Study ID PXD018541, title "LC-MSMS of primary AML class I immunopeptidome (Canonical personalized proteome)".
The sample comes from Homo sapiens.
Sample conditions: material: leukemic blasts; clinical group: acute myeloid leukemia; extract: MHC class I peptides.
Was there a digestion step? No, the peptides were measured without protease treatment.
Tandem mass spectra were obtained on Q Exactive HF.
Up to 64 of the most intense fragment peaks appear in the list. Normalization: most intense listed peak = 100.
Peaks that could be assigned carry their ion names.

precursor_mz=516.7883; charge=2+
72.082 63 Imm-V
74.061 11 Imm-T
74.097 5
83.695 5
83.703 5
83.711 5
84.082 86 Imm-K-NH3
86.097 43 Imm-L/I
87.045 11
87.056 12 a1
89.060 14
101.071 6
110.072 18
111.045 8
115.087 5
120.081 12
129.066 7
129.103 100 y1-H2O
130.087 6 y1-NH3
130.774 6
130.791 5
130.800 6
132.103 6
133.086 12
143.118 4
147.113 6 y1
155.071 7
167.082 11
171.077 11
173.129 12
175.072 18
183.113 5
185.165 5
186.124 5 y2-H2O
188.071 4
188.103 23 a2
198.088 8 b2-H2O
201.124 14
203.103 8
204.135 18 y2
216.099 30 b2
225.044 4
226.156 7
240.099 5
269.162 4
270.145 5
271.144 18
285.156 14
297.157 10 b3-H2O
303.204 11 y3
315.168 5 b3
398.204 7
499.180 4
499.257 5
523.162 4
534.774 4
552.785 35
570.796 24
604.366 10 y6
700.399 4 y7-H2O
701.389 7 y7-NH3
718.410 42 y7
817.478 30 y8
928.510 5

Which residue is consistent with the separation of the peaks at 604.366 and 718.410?
Gap: 114.044 | Match: asparagine (N) | Residue mass: 114.043

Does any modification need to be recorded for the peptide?
Modifications to report: none.

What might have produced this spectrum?
NTVNTSLVGK (prob. 0.99)

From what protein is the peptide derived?
Coiled-coil domain-containing protein 66 (CCDC66, A2RUB6), residues 123 to 132.

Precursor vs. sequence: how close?
Referenced to the computed m/z of 516.7878, the error is +0.9 ppm.

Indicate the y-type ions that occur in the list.
y1, y2, y3, y6, y7 and y8.